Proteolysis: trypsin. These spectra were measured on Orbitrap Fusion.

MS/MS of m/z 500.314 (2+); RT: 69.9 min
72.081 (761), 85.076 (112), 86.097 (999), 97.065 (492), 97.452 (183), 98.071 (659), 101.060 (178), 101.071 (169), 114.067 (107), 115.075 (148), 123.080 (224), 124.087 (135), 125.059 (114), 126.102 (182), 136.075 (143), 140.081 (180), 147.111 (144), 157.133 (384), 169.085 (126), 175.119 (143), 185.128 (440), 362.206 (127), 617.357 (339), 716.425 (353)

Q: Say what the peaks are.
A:
m/z 86.097: L/I immonium
m/z 72.081: V immonium
m/z 185.128: b2
m/z 157.133: a2
m/z 716.425: y7
m/z 617.357: y6
m/z 101.071: Q immonium
m/z 147.111: y1
m/z 362.206: y3

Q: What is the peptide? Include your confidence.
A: LAVVALASQK (prob. 99%)

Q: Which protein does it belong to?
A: Rubisco LSMT substrate-binding domain-containing protein (CHLRE_14g613134v5, A0A2K3CXD6), residues 567 to 576.

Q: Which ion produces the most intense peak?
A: The peak at m/z 86.097 comes from L/I immonium, that is, the immonium ion of leucine or isoleucine.

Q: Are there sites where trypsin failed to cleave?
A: None.